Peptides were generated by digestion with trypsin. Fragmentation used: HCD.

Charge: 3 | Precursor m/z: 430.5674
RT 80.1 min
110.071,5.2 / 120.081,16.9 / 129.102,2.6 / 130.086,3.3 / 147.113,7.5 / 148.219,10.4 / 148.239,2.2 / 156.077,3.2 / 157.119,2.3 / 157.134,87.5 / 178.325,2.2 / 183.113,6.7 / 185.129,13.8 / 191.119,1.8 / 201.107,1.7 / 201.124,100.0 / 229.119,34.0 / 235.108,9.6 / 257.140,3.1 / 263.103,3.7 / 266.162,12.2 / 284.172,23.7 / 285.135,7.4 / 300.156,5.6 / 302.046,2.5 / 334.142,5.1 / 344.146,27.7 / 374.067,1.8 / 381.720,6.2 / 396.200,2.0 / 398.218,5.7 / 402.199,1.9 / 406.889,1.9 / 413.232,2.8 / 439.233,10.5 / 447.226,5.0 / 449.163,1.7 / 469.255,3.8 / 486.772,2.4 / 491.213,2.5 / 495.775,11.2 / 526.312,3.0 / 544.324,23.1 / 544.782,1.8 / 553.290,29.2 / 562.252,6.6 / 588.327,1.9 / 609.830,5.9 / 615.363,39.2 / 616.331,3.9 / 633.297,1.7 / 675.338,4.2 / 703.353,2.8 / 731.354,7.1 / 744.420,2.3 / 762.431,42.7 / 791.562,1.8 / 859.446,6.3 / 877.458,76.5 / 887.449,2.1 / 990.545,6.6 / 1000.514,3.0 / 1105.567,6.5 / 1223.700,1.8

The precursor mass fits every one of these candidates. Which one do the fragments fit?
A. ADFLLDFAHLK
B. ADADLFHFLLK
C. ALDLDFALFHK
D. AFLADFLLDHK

Answer: C

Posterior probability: 99%
Assigned peaks:
201.124  int. LD-CO
157.134  a2
877.458  y7
762.431  y6
615.363  y5
229.119  int. LD
553.290  y9(2+)
344.146  int. DLD
284.172  y2
544.324  y4
120.081  Imm-F
185.129  b2
266.162  y2-H2O
495.775  y8(2+)
439.233  y7(2+)
235.108  int. DF-CO
147.113  y1
285.135  int. FH
990.545  y8
1105.567  y9
381.720  y6(2+)
609.830  y10(2+)
398.218  int. LFH
300.156  b3
110.071  Imm-H
334.142  int. DFA
447.226  int. LDFA
675.338  b6
469.255  int. ALFH
263.103  int. DF
130.086  y1-NH3
257.140  int. FH-CO
526.312  y4-H2O
413.232  y3-H2O
129.102  y1-H2O
491.213  int. DLDF
486.772  y8-H2O(2+)
406.889  y10(3+)